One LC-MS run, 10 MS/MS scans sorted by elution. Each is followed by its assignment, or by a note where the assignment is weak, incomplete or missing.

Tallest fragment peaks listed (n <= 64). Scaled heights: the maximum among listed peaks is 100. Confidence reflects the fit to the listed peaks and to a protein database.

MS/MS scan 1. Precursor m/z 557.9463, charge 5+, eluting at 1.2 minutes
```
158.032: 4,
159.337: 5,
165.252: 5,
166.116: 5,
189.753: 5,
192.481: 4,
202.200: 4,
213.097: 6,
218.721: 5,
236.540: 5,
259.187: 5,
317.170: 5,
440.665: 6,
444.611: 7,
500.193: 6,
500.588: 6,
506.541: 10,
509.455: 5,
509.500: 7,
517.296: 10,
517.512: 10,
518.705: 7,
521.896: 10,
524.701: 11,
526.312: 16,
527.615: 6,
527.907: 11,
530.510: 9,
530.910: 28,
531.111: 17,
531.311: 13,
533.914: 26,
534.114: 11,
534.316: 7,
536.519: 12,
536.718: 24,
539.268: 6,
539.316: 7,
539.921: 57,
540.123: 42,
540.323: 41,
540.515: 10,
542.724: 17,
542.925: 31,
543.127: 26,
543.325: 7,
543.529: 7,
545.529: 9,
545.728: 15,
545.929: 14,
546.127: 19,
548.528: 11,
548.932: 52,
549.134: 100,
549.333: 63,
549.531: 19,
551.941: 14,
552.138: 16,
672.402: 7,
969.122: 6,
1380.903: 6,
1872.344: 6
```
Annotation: no assignments
What it could be: no reliable match
Observed mass: 2784.695 Da

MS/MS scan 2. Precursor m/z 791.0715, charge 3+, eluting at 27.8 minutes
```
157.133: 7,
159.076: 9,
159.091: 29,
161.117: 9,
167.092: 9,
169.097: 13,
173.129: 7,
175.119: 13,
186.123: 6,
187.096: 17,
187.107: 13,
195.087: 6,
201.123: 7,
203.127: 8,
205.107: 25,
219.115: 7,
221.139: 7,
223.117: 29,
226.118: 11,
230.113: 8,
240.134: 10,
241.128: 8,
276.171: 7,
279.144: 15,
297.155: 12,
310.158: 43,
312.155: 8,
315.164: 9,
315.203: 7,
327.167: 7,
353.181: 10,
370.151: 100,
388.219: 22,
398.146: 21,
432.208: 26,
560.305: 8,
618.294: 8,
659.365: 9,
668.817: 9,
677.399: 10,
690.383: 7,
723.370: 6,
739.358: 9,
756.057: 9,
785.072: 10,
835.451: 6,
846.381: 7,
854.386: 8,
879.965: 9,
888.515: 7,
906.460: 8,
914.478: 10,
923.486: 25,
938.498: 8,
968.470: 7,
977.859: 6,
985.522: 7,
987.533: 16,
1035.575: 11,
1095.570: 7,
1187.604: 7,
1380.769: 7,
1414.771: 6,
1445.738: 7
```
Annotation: no assignments
What it could be: none found
Observed mass: 2370.193 Da

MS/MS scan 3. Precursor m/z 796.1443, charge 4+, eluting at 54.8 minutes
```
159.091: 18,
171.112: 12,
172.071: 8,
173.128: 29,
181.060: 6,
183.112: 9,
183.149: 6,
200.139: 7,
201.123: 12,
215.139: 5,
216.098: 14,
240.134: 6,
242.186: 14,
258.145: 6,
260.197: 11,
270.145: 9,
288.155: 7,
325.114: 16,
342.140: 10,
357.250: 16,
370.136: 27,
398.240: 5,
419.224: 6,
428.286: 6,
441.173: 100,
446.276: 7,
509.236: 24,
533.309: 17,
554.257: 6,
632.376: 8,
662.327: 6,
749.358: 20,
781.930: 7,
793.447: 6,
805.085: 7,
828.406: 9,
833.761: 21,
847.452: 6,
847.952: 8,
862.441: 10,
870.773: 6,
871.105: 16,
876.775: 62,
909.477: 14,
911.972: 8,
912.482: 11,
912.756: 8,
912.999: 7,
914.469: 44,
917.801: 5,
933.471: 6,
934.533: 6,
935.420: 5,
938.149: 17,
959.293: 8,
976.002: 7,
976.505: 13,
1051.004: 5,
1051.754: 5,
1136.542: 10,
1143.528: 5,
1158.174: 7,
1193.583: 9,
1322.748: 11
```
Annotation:
260.20,y2
357.25,y3
781.93,y13++
847.45,y14++
911.97,y15++
976.00,y16++
833.76,y21+++
876.78,y22+++
914.47,y23+++
938.15,y24+++
370.14,b4
441.17,b5
554.26,b6
242.19,y2-H2O
181.06,b2-H2O
342.14,a4
172.07,internal-GN
240.13,internal-EK-H2O
258.15,internal-EK
847.95,y14++ M+1
912.48,y15++ M+1
976.51,y16++ M+1
What it could be:
#1 [-17.0265]-QSGNAIESARYAQEMMLFMREKGVNPLK	probable
Precursor error: -1.2 ppm; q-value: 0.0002; Protein's organism: Drosophila melanogaster; Observed mass: 3180.548 Da

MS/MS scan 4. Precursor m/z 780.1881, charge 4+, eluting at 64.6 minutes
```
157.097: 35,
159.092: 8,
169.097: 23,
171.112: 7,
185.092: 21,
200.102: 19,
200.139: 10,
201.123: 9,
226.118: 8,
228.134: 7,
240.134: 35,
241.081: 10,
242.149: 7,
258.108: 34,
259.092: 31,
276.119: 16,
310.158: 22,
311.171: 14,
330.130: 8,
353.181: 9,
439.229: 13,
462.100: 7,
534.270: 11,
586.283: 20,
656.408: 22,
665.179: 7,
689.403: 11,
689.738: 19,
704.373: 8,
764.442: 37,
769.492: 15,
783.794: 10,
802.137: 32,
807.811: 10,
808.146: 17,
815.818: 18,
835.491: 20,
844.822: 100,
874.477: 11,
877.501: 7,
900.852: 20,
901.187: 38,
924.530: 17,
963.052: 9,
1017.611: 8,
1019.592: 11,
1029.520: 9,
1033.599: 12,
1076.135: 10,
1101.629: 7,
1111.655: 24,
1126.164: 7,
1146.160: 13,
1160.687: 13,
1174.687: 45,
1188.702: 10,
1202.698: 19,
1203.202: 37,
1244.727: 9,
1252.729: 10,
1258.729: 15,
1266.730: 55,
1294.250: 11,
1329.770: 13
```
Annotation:
276.12,y2
586.28,y6
185.09,b2
353.18,b4
1033.60,b20++
689.40,b20+++
1146.16,b22++
764.44,b22+++
1202.70,b23++
802.14,b23+++
1266.73,b24++
844.82,b24+++
900.85,b26+++
924.53,b27+++
258.11,y2-H2O
259.09,y2-NH3
330.13,y3-NH3
157.10,a2
169.10,internal-PA
171.11,internal-GI
200.10,internal-AQ
200.14,internal-AK
226.12,internal-PQ
228.13,internal-GGI
240.13,internal-PAA
242.15,internal-QL
311.17,internal-PAAA
439.23,internal-PAAAQ
689.74,b20+++ M+1
901.19,b26+++ M+1
1203.20,b23++ M+1
What it could be:
#1 SPPAFAKIIRGGIGFVNRLAPQLQPAAAQE	probable
Precursor error: -0.5 ppm; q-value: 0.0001; Protein's organism: Drosophila melanogaster; Observed mass: 3116.723 Da

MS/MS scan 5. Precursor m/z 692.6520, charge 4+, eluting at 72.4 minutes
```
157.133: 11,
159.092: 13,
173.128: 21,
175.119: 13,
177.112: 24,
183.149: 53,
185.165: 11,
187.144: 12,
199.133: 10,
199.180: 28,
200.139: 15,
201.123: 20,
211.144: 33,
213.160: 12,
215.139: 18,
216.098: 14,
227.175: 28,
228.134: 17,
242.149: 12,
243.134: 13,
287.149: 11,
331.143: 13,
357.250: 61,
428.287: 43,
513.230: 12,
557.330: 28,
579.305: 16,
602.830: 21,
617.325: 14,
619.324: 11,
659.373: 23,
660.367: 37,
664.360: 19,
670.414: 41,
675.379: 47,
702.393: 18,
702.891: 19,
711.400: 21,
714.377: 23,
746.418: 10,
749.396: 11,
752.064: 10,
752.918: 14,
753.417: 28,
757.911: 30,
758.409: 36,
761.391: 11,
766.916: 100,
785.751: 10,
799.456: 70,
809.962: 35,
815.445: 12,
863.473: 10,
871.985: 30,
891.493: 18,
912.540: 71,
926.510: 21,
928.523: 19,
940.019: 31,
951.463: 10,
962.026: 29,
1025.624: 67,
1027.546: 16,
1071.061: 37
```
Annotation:
357.25,y3
428.29,y4
557.33,y5
670.41,y6
799.46,y7
912.54,y8
1025.62,y9
331.14,b3
602.83,b10++
659.37,b11++
702.89,b12++
766.92,b13++
871.99,b15++
928.52,b16++
757.91,b13-H2O++
758.41,b13-NH3++
863.47,b15-NH3++
173.13,internal-LS-CO
183.15,internal-PI-CO
199.18,internal-IL-CO
201.12,internal-LS
211.14,internal-PI
215.14,internal-EI-CO
216.10,internal-SQ
227.18,internal-IL
243.13,internal-EI
What it could be:
#1 GLC[+57.0215]LKSREIFLSQPILLELEAPLK	confident
Precursor error: +2.6 ppm; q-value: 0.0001; Protein's organism: Drosophila melanogaster; Observed mass: 2766.579 Da

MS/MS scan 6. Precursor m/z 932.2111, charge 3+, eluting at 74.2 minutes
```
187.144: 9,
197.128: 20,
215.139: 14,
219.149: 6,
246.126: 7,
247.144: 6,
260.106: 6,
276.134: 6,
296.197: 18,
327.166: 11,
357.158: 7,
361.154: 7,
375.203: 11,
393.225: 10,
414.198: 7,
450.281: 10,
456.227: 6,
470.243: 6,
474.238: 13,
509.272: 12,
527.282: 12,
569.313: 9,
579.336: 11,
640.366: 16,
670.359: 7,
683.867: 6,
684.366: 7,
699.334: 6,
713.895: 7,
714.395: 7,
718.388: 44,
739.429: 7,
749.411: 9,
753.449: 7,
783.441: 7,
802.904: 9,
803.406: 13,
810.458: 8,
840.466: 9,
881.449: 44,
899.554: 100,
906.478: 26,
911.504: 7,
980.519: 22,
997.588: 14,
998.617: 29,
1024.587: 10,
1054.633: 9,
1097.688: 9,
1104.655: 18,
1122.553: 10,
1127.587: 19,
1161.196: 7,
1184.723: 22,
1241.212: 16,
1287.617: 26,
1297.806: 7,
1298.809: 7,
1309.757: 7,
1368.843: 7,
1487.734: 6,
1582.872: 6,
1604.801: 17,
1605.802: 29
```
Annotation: no assignments
What it could be: unassigned
Observed mass: 2793.611 Da

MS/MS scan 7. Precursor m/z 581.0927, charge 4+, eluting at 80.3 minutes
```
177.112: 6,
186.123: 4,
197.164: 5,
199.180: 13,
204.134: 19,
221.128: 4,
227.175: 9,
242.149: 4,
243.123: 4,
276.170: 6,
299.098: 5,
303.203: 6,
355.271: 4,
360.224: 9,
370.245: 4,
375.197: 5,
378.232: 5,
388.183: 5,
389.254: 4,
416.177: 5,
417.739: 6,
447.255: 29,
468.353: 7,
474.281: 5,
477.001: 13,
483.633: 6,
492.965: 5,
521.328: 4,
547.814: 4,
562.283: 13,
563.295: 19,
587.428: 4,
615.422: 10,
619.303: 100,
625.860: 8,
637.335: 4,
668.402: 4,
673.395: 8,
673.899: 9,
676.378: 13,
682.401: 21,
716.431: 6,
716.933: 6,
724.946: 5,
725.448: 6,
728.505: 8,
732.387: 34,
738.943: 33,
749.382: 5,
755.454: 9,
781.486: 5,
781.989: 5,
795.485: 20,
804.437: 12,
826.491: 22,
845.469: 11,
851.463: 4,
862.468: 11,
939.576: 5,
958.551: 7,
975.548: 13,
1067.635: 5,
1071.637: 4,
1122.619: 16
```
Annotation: no assignments
What it could be: no peptide assigned
Observed mass: 2320.342 Da
Several fragments fit a peptide of similar m/z: RPFVIAAALQLGMSLR (3+), giving y5 563.30, y6 676.38, b7 755.45, y7 804.44, b8 826.49, b9 939.58, b10 1067.64

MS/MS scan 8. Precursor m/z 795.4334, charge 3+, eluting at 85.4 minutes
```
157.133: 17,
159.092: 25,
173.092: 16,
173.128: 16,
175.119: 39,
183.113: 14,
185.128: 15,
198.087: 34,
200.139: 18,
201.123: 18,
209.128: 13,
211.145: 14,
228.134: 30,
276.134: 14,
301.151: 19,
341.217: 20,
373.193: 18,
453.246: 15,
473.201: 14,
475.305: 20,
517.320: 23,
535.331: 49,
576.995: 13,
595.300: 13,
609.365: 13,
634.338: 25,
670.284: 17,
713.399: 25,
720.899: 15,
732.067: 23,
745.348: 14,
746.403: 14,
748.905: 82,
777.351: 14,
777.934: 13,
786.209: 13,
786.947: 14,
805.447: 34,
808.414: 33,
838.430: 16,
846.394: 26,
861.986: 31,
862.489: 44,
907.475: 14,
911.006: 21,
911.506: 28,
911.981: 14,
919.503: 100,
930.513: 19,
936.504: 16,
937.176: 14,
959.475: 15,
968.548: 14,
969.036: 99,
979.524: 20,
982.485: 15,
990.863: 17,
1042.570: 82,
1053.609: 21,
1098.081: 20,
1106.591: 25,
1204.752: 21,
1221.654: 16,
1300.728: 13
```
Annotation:
175.12,y1
748.91,y13++
805.45,y14++
861.99,y15++
919.50,y16++
969.04,y17++
1042.57,y18++
1106.59,y19++
173.09,b2
301.15,b3
1221.65,b11
1098.08,y19-NH3++
173.13,internal-LS-CO
183.11,internal-LS-H2O
201.12,internal-LS
276.13,internal-QF
862.49,y15++ M+1
What it could be:
#1 TAQFVDLLGYLTLSTRSITER	confident
Precursor error: +1.5 ppm; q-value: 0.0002; Protein's organism: Drosophila melanogaster; Observed mass: 2383.278 Da

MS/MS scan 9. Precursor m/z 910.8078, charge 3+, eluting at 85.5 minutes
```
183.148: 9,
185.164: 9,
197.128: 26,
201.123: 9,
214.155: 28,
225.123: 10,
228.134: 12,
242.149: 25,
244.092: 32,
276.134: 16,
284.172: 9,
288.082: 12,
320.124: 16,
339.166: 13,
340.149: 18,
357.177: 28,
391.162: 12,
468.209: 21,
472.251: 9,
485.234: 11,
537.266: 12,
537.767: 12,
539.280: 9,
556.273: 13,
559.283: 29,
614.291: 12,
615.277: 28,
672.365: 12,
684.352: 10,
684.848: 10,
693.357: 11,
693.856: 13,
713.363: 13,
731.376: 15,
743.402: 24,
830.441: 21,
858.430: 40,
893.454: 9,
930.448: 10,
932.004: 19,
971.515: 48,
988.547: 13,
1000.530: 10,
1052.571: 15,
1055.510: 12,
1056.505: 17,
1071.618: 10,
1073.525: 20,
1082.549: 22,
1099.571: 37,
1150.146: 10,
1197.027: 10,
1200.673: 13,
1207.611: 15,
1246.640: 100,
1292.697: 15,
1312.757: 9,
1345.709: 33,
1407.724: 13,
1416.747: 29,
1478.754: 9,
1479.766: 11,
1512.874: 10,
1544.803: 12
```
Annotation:
284.17,y2
472.25,y4
559.28,y5
672.37,y6
743.40,y7
858.43,y8
971.52,y9
1099.57,y10
1246.64,y11
1345.71,y12
1416.75,y13
1544.80,y14
1000.53,y18++
242.15,b2
357.18,b3
485.23,b4
731.38,b6
830.44,b7
1073.53,b9
1082.55,y10-NH3
225.12,b2-NH3
339.17,b3-H2O
340.15,b3-NH3
468.21,b4-NH3
614.29,b5-H2O
615.28,b5-NH3
713.36,b6-H2O
1055.51,b9-H2O
1056.51,b9-NH3
214.16,a2
201.12,internal-LS
244.09,internal-DQ
276.13,internal-QF
391.16,internal-DQF
What it could be:
#1 QLDQFVVNELQAVFQLDALSTSHK	confident
Precursor error: -0.3 ppm; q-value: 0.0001; Protein's organism: Drosophila melanogaster; Observed mass: 2729.402 Da

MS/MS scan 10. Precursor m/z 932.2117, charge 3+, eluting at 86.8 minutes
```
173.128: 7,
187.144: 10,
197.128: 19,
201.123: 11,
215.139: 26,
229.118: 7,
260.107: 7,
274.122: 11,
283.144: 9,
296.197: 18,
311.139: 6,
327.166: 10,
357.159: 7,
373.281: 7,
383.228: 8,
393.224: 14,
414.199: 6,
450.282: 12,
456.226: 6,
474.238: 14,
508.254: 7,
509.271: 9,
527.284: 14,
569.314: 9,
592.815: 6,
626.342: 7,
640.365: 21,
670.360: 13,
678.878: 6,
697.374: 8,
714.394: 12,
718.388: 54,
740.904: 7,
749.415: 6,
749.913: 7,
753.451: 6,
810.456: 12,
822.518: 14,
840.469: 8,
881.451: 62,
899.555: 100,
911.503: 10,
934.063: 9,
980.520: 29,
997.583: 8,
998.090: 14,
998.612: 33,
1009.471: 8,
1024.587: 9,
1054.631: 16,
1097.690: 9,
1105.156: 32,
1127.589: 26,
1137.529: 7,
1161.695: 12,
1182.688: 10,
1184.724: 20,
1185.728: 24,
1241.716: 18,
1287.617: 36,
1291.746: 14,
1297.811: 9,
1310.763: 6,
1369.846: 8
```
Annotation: no assignments
What it could be: unknown
Observed mass: 2793.613 Da

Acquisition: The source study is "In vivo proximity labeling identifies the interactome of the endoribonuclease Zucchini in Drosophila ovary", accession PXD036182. The sample material stems from Drosophila melanogaster. Experimental condition: material: ovary; genotype: transgenic Zucchini-TurboID; treatment: bait: Zucchini-TurboID; extract: streptavidin-enriched biotinylated peptides. Proteins were proteolysed with trypsin. Instrument used: Orbitrap Eclipse. Fragmentation used: HCD.